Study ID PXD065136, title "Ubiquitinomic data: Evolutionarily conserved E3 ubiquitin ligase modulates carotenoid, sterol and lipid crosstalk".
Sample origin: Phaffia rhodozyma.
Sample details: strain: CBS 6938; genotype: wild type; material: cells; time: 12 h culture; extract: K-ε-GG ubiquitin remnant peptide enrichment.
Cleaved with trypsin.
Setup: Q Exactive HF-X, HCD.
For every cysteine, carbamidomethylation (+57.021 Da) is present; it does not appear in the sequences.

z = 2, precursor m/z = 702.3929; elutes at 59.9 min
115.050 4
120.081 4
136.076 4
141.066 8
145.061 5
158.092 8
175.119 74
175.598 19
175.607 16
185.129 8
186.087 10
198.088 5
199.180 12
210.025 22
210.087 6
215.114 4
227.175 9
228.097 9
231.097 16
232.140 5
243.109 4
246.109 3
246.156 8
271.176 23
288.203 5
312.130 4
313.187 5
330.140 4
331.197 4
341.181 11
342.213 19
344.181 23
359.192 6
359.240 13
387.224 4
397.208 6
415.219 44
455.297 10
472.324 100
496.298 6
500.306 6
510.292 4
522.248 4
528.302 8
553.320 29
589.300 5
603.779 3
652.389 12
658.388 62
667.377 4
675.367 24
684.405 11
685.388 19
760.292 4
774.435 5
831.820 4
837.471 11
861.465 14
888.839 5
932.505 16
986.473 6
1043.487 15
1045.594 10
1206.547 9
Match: ASSIIASVPSTSVGK
Assignment confidence: 0.90
Mods: none; Molecular formula: C60H106N16O22; Theoretical neutral mass: 1402.7668 Da; Mass error: +3.2 ppm; Explained intensity: 13%; Cleavages seen: 6 of 14; Protein: ATP synthase subunit 4 (A0A0F7SI46); Organism: Phaffia rhodozyma; Measured neutral mass: 1402.771 Da; Order taken from the database: A1-S3, P9-K15
Identified fragments: 675.367 y_7, 932.505 y_10, 861.465 y_9, 341.181 b_4-H2O, 1045.594 y_11, 228.097 b_3-H2O, 141.066 b_2-H2O, 359.192 b_4, 774.435 y_8, 331.197 a_4, 246.109 b_3